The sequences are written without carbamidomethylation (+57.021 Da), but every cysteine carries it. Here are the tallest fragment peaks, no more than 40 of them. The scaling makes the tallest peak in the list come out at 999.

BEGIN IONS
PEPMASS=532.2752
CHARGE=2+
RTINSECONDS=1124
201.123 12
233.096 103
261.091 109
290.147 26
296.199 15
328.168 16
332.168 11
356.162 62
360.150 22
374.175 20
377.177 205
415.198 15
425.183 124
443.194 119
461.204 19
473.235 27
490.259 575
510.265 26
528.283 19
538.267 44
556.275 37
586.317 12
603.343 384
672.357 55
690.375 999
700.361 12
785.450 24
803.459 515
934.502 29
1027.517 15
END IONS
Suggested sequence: EMLSILSDR
How sure: firm, 99%
Also possible: n/a
Modified residues: none
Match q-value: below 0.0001
Protein match: Glycine dehydrogenase (decarboxylating) (gcvP, B2UNH4)
Protein's organism: Akkermansia muciniphila
Measured neutral mass: 1062.536 Da
Stretches of unproven order: D8-R9
Ion assignments:
| m/z | ion |
|---|---|
| 201.12 | internal-LS |
| 233.10 | a2 |
| 261.09 | b2 |
| 290.15 | y2 |
| 356.16 | b3-18 |
| 360.15 | y3-17 |
| 374.18 | b3 |
| 377.18 | y3 |
| 443.19 | b4-18 |
| 461.20 | b4 |
| 473.24 | y4-17 |
| 490.26 | y4 |
| 556.28 | b5-18 |
| 586.32 | y5-17 |
| 603.34 | y5 |
| 672.36 | y6-18 |
| 690.38 | y6 |
| 785.45 | y7-18 |
| 803.46 | y7 |
| 934.50 | y8 |

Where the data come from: The sample was obtained from Akkermansia muciniphila ATCC BAA-835. Experimental condition: strain: ATCC BAA-835; treatment: monoculture; medium: BHI base medium; material: cell pellet; time: 24 h. Digestion of the proteins employed trypsin. Instrument: timsTOF Pro.